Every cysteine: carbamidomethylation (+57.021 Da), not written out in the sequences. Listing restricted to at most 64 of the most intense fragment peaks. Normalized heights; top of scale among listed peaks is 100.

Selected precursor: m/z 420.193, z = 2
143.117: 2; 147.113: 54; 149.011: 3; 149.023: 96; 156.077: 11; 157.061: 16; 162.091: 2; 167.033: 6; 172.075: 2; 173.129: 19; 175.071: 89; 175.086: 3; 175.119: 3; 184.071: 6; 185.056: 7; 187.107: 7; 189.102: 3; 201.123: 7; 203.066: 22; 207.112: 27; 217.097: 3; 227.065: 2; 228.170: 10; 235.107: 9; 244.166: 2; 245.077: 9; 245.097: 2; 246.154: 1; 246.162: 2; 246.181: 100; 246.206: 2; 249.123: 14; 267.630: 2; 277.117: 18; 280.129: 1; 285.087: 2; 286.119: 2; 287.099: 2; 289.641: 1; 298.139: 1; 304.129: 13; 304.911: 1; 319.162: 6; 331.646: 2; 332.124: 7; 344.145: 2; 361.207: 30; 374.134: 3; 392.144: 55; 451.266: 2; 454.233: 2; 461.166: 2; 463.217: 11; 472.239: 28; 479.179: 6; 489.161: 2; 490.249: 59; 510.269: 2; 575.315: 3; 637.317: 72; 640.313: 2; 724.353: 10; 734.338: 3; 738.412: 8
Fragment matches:
ion	m/z
y1 +K	147.113
y2 +V	246.181
y3 +D	361.207
y4 +E	490.249
y5 +F	637.317
y5++	319.162
y6 +S	724.353
b2 +DS	203.066
b4 +FE	479.179
y2-H2O	228.170
y4-H2O	472.239
b2-H2O	185.056
b3-H2O	332.124
b4-H2O	461.166
a2	175.071
int. SF-CO	207.112
int. SF-H2O	217.097
int. ED-H2O	227.065
int. SF	235.107
int. ED	245.077
int. FE-CO	249.123
int. FE	277.117
int. EDV	344.145
int. FED-H2O	374.134
int. FED	392.144
Top hit: DSFEDVK
Probability correct: 0.99
Alternative assignments: none in contention
Molecular formula: C36H54N8O15 | Calculated monoisotopic mass: 838.3709 Da | Matched intensity: 72% | Backbone bonds with an ion: 6 of 6 | Protein's organism: Bdellovibrio bacteriovorus | Precursor neutral mass: 838.371 Da

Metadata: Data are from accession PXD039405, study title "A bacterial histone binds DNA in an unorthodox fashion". The sample was digested using trypsin. Fragmentation method: HCD.